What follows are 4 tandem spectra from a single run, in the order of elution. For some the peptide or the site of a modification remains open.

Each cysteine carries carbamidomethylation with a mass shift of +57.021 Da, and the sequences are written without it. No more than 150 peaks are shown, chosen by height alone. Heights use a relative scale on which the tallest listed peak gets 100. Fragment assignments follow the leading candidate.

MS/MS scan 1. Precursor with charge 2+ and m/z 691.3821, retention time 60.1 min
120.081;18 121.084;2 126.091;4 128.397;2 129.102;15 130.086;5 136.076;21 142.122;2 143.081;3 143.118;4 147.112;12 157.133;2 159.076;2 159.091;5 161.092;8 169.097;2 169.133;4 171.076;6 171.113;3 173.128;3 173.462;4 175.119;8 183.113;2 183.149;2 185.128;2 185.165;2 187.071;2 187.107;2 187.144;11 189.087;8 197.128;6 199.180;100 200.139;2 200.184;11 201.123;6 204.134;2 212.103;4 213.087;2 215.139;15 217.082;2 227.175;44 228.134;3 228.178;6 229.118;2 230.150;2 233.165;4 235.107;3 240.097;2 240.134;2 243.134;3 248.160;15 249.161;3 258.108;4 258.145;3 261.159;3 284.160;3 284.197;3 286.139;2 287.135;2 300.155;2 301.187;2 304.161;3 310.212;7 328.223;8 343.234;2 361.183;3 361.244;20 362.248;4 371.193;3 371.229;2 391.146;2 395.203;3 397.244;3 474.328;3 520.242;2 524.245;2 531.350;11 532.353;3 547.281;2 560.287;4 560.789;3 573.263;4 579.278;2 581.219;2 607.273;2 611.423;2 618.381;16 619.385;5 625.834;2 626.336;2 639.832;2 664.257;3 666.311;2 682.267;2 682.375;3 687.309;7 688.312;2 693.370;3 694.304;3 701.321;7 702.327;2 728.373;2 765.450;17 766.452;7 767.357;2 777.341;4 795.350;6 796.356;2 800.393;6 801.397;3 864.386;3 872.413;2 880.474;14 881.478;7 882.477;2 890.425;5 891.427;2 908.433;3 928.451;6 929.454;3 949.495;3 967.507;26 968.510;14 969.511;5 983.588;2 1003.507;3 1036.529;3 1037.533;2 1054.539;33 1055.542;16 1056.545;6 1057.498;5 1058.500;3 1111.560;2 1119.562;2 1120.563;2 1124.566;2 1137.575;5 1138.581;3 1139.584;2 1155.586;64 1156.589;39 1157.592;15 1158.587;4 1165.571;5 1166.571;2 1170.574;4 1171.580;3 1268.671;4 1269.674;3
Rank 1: no peptide assigned

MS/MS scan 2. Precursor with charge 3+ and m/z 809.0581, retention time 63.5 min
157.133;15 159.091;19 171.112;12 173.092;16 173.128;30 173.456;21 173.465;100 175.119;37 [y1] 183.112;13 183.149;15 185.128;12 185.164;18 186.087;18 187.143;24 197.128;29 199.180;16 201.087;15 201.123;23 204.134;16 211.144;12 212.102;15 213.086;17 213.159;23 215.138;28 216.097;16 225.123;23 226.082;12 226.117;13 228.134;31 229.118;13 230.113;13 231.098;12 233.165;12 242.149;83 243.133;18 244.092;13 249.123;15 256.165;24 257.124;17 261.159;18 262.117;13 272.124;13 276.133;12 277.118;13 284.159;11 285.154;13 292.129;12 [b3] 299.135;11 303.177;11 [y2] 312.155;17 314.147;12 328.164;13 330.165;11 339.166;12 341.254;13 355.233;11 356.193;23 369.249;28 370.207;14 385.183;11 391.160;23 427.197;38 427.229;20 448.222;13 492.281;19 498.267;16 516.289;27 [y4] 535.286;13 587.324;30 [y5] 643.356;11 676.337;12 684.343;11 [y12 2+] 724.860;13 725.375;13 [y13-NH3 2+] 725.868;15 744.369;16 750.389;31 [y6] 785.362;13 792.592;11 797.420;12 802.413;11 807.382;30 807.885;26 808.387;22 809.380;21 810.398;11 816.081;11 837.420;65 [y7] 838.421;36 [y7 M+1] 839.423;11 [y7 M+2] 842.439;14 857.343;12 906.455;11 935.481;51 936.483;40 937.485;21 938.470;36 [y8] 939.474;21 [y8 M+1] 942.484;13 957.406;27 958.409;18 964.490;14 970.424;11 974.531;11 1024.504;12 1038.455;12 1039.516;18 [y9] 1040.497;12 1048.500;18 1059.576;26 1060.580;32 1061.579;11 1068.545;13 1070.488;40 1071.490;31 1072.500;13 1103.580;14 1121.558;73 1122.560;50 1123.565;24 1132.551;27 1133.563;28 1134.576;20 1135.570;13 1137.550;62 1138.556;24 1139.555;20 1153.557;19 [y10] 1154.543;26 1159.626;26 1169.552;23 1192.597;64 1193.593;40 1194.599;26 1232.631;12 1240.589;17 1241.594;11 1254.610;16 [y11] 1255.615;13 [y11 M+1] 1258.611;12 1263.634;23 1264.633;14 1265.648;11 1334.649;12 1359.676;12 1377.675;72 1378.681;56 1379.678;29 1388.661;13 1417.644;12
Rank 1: AGYDTTVM[Oxidation]TVITNTTSYANVQR at M+3
Match confidence: 90%

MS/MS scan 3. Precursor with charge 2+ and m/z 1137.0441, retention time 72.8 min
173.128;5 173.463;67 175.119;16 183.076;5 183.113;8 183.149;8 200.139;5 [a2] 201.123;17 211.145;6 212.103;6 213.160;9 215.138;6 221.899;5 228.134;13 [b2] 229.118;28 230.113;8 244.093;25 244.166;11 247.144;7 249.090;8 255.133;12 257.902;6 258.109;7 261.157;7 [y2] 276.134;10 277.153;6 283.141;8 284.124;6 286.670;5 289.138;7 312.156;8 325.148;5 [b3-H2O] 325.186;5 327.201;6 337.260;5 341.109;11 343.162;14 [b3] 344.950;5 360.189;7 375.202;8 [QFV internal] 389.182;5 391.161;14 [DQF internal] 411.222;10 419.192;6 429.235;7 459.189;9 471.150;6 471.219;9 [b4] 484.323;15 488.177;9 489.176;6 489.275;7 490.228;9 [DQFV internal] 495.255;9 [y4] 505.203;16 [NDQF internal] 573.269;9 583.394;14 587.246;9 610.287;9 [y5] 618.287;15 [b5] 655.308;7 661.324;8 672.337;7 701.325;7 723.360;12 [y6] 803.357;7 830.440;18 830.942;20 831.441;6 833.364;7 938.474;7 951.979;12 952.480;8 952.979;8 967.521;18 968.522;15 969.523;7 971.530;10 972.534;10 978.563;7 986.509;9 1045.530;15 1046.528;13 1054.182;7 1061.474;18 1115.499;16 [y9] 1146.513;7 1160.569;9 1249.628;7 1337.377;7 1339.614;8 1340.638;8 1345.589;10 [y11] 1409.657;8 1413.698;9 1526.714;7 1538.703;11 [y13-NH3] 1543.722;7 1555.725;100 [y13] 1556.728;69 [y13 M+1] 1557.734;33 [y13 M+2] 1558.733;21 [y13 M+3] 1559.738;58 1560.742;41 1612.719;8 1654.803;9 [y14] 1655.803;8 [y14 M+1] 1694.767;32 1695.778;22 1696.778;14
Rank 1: LNDQFVPLTEYNDLDSFNK at M+1
Match confidence: 99%

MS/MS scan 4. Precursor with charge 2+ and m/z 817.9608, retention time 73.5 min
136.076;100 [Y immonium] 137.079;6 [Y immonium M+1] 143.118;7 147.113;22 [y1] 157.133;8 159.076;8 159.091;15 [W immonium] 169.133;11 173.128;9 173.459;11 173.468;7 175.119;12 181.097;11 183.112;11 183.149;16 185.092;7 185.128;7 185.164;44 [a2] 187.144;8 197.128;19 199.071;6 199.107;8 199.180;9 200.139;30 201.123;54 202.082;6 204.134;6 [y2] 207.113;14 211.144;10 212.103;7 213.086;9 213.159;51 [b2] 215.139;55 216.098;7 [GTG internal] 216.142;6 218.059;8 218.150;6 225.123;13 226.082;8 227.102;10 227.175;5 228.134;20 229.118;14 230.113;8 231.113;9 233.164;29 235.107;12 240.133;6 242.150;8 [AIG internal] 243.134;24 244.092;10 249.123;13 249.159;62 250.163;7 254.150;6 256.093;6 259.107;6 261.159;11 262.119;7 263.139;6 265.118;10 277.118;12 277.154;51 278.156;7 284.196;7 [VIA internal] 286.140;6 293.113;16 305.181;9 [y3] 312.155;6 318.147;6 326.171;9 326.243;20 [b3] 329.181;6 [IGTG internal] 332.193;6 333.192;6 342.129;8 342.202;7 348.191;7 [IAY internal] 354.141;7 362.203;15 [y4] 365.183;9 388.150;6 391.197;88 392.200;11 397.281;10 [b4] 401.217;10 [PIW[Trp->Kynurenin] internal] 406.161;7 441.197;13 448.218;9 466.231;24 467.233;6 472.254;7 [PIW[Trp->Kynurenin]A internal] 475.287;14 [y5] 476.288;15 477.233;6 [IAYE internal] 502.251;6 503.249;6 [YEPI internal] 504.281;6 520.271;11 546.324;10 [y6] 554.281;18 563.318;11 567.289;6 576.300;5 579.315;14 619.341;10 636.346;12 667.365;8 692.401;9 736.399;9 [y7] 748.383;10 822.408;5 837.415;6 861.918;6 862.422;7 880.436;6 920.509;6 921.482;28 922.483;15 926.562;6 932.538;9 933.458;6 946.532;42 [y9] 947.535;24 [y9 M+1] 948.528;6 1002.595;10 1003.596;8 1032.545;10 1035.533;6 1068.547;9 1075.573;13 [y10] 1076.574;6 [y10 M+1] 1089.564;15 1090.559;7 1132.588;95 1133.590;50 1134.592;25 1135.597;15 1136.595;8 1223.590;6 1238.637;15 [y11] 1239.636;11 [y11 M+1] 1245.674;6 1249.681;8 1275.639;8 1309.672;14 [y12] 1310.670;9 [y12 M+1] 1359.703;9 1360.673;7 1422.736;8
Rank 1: LVIAYEPIW[Trp->Kynurenin]AIGTGK
Match confidence: 75%
Could also be: IVIAYEPIW[Trp->Kynurenin]AIGTGK [15%]
The I/L forms fit the peaks equally well.

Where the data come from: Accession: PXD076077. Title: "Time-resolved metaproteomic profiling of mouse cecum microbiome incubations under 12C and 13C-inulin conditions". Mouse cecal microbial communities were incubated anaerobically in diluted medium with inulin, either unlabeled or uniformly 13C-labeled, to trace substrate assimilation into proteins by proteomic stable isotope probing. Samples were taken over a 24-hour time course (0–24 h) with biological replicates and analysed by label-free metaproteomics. The proteins underwent trypsin digestion. The peptide ions were fragmented by HCD; the mass spectrometer was Orbitrap Fusion.